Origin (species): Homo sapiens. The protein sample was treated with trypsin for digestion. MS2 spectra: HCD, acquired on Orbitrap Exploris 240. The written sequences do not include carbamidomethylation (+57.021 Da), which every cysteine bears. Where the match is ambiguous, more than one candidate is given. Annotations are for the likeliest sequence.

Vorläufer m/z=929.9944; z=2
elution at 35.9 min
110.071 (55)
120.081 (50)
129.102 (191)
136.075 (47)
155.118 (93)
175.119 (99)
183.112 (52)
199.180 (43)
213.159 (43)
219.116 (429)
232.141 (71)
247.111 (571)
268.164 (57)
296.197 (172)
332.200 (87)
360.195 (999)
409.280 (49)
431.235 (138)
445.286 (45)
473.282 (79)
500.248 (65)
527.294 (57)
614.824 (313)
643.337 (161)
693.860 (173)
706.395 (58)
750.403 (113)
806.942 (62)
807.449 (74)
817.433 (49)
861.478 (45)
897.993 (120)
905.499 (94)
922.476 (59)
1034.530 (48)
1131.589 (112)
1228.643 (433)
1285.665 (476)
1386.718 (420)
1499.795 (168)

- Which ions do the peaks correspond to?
  360.20 [b3] | 247.11 [b2] | 1285.67 [y12] | 1228.64 [y11] | 219.12 [a2] | 1386.72 [y13] | 614.82 [y11^2] | 693.86 [y13^2] | 296.20 [b3-64] | 1499.80 [b14] | 643.34 [y12^2] | 431.24 [y4] | 897.99 [precursor-64^2] | 750.40 [b14^2] | 1131.59 [y10] | 175.12 [y1] | 905.50 [y8] | 332.20 [a3] | 473.28 [b4] | 807.45 [b8-18] | 232.14 [y2] | 806.94 [y15^2] | 706.40 [y6] | 183.11 [b2-64] | 120.08 [immonium F] | 409.28 [b4-64] | 817.43 [y7-17] | 1034.53 [y9] | 445.29 [a4] | 213.16 [int. VI]

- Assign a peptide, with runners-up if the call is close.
  M[+15.9949]VIITGPPEAQFKAQGR, 99%

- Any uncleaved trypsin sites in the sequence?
  Yes: after K13 (1 in all).

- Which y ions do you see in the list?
  y1, y2, y4, y6, y8, y9, y10, y11, y12, y13 and y15.